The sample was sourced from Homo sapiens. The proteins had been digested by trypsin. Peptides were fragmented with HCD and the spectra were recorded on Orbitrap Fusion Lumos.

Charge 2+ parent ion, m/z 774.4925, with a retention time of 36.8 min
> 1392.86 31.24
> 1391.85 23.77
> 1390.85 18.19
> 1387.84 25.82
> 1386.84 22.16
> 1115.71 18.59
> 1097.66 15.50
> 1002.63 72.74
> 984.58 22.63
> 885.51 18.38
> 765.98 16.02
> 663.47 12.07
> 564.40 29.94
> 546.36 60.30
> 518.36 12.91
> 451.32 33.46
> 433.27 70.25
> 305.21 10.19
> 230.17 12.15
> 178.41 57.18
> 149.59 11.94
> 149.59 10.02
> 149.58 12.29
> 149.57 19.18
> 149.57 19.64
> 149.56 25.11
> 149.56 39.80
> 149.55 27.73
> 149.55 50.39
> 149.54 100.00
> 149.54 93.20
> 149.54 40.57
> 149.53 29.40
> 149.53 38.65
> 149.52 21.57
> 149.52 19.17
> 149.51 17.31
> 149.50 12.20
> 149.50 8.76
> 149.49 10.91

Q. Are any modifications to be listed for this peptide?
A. The answer is yes: a TMTpro tag on the N-terminus and a TMTpro tag on K8.

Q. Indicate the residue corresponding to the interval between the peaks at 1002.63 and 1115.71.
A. The residue mass of leucine or isoleucine (L/I) is 113.08, which matches the gap of 113.08.

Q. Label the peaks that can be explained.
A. 451.32: y1, 564.40: y2, 663.47: y3, 1002.63: y6, 1115.71: y7, 433.27: b1, 546.36: b2, 885.51: b5, 984.58: b6, 1097.66: b7, 518.36: a2, 765.98: parent-NH3 2+, 305.21: cleaved tag

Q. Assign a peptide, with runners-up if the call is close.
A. [+304.2071]-QLPNQVLK[+304.2071] (0.98)